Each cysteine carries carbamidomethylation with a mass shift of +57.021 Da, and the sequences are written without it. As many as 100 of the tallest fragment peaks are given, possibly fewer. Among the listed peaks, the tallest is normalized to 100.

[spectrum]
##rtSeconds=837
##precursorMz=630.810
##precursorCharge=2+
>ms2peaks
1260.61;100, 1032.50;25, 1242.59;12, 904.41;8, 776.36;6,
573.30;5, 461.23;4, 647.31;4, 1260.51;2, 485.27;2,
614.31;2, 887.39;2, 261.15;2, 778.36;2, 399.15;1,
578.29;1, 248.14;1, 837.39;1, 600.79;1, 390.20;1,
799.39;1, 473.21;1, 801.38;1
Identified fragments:
* 261.15 = y3 +GGK
* 390.20 = y4 +E
* 461.23 = y5 +A
* 647.31 = y6 +W
* 776.36 = y7 +E
* 904.41 = y8 +Q
* 1032.50 = y9 +K
* 573.30 = y10++ +I
* 485.27 = b4
* 614.31 = b5 +E
* 887.39 = y8-NH3
* 1260.61 = p
Interpretation: DIKQEWAEGGK - near certain
PTMs: none
Elemental formula: C55H85N15O19
Cleavages seen: 8 of 10
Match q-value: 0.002
Specificity: one end was not made by the enzyme

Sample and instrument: The peptides come from proteins digested with trypsin.